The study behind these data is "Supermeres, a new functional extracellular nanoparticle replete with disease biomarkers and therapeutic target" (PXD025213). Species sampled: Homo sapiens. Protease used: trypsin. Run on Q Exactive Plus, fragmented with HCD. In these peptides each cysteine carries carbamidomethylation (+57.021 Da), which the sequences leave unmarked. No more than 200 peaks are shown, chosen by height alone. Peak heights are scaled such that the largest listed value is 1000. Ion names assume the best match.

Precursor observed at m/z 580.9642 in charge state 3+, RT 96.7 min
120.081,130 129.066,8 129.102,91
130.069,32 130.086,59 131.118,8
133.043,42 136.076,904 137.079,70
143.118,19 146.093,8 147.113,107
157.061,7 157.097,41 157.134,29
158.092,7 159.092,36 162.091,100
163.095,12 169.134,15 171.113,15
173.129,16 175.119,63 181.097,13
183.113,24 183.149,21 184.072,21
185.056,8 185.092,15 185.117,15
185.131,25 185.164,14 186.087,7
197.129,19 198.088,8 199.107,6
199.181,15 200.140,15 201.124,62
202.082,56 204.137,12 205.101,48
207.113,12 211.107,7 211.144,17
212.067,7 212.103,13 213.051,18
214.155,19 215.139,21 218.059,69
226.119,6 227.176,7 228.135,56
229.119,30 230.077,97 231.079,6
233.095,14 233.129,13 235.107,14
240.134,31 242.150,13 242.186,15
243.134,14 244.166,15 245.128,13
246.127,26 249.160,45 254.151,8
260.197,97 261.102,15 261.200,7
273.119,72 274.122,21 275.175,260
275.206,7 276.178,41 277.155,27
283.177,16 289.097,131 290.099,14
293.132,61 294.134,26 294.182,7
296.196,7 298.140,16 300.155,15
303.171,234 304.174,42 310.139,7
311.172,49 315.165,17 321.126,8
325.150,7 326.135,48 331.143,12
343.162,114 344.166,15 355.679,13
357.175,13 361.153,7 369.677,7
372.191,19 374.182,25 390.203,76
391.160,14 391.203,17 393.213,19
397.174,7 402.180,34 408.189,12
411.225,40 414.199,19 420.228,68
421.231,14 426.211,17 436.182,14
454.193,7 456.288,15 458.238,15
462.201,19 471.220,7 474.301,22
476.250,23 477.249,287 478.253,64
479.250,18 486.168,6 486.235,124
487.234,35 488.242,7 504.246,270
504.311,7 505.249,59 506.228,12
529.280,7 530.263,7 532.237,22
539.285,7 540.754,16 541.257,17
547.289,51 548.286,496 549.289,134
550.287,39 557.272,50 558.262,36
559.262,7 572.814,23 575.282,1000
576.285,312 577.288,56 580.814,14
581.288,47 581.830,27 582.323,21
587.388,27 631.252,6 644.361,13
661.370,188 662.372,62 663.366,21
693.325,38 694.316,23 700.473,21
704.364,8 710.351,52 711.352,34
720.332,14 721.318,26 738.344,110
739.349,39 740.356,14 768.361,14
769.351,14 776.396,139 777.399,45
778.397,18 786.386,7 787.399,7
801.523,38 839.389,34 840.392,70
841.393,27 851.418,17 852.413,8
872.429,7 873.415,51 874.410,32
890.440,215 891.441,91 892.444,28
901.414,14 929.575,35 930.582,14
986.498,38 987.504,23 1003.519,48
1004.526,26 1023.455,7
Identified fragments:
147.113	y1
260.197	y2
420.228	y3
477.249	y4
548.286	y5
661.370	y6
776.396	y7
890.440	y8
1003.519	y9
303.171	b2
390.203	b3
504.246	b4
575.282	b5
738.344	b6
129.102	y1-H2O
130.086	y1-NH3
242.186	y2-H2O
872.429	y8-H2O
873.415	y8-NH3
986.498	y9-NH3
372.191	b3-H2O
486.235	b4-H2O
557.272	b5-H2O
720.332	b6-H2O
721.318	b6-NH3
275.175	a2
476.250	a4
547.289	a5
710.351	a6
129.066	internal AG
158.092	internal NA-CO
184.072	internal SN-H2O
186.087	internal NA
200.140	internal LN-CO
201.124	internal DL-CO
202.082	internal SN
207.113	internal AY-CO
218.059	internal GC
228.135	internal LN
229.119	internal DL
230.077	internal ND
235.107	internal AY
242.150	internal LAG
246.127	internal CI-CO
249.160	internal YL-CO
273.119	internal SNA
274.122	internal CI
277.155	internal YL
289.097	internal AGC
300.155	internal DLA
331.143	internal GCI
343.162	internal LND
357.175	internal DLAG
402.180	internal LAGC
414.199	internal NDLA
436.182	internal YSNA
506.228	internal YLND
133.043	immonium C(cam)
136.076	immonium Y
137.079	immonium Y iso1
231.079	internal ND iso1
261.200	y2 iso1
276.178	a2 iso1
290.099	internal AGC iso1
304.174	b2 iso1
344.166	internal LND iso1
391.203	b3 iso1
421.231	y3 iso1
478.253	y4 iso1
487.234	b4-H2O iso1
488.242	b4-H2O iso2
505.249	b4 iso1
549.289	y5 iso1
576.285	b5 iso1
577.288	b5 iso2
662.372	y6 iso1
711.352	a6 iso1
739.349	b6 iso1
740.356	b6 iso2
777.399	y7 iso1
778.397	y7 iso2
874.410	y8-NH3 iso1
891.441	y8 iso1
892.444	y8 iso2
987.504	y9-NH3 iso1
1004.526	y9 iso1
Possible sequences: {"(+26)-LYSNAYLNDLAGCIK": "strong"}
Calculated monoisotopic mass: 1739.8553 Da; Mass error: +8.9 ppm; Source protein: Aldehyde dehydrogenase 1A1 (ALDH1A1, P00352); Location: 114-128; Organism: Homo sapiens